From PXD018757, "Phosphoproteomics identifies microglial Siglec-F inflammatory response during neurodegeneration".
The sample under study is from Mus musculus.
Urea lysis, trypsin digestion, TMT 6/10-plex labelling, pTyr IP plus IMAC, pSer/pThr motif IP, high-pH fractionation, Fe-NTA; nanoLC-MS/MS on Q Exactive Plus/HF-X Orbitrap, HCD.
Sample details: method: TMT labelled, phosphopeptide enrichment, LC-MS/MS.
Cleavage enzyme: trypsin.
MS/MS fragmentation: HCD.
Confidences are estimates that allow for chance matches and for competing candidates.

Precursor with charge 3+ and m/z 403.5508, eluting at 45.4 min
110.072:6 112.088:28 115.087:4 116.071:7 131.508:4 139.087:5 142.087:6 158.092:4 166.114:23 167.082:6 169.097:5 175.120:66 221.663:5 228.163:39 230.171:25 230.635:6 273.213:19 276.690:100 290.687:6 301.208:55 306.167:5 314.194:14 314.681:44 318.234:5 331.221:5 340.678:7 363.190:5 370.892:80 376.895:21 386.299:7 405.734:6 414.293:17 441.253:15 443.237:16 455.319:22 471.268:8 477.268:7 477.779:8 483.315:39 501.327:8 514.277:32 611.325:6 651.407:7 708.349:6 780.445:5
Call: (tmt)-ALS(ph)PAERR
Conf.: 99%
Molecular formula: C45[13C]4H87N15[15N]O17P; Intensity explained: 63%; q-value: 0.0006; Source protein: Protein scribble homolog (Scrib, Q80U72); Residues: 1494-1501; Organism: Mus musculus; Measured neutral mass: 1207.631 Da
Marked peaks: 175.120 is y1 | 331.221 is y2 | 166.114 is y2^2 | 230.635 is y3^2 | 314.681 is y5^2 | 301.208 is b1 | 414.293 is b2 | 158.092 is y1-17 | 314.194 is y2-17 | 443.237 is y3-17 | 514.277 is y4-17 | 611.325 is y5-17 | 306.167 is y5-17^2 | 405.734 is y7-98^2 | 483.315 is b3-98 | 651.407 is b5-98 | 780.445 is b6-98 | 273.213 is a1 | 386.299 is a2 | 370.892 is prec-98^3 | 169.097 is int(PA) | 112.088 is immonium R-17 | 230.171 is tag ion